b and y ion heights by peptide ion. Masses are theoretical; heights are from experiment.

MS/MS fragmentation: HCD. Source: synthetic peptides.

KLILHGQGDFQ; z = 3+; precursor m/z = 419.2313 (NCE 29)
147.076	46	y1
242.186	4	b2
294.145	3	y2
355.270	4	b3
395.750	5	b7^2
424.261	9	b8^2
468.354	3	b4
481.775	100	b9^2
555.309	16	b10^2
605.413	7	b5
962.542	14	b9

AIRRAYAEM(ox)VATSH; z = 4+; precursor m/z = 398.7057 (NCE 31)
156.077	52	y1
243.109	17	y2
344.156	20	y3
360.187	2	b9^3
366.219	3	b6^2
401.738	28	b7^2
415.194	20	y4
466.259	100	b8^2
514.262	4	y5
539.777	38	b9^2
589.311	5	b10^2

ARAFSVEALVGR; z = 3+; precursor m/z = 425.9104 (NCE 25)
166.108	2	y3^2
175.119	7	y1
222.650	9	y4^2
228.146	1	b2
232.140	48	y2
258.169	4	y5^2
267.145	2	b5^2
316.679	3	b6^2
331.209	96	y3
381.201	8	b7^2
416.719	6	b8^2
444.293	65	y4
446.251	6	b4
515.330	100	y5
533.283	62	b5
632.352	70	b6
644.373	61	y6
743.441	1	y7
761.394	50	b7
832.431	38	b8
945.515	7	b9

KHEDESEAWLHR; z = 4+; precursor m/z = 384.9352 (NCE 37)
156.593	11	y2^2
175.119	89	y1
213.135	5	y3^2
255.619	5	b4^2
266.161	11	b2
306.174	5	y4^2
312.178	95	y2
320.140	3	b5^2
341.693	4	y5^2
363.656	2	b6^2
395.204	5	b3
425.262	100	y3
510.231	6	b4
611.341	37	y4
639.273	3	b5
682.378	24	y5
726.305	3	b6
811.421	3	y6
855.348	3	b7
898.453	2	y7
926.385	2	b8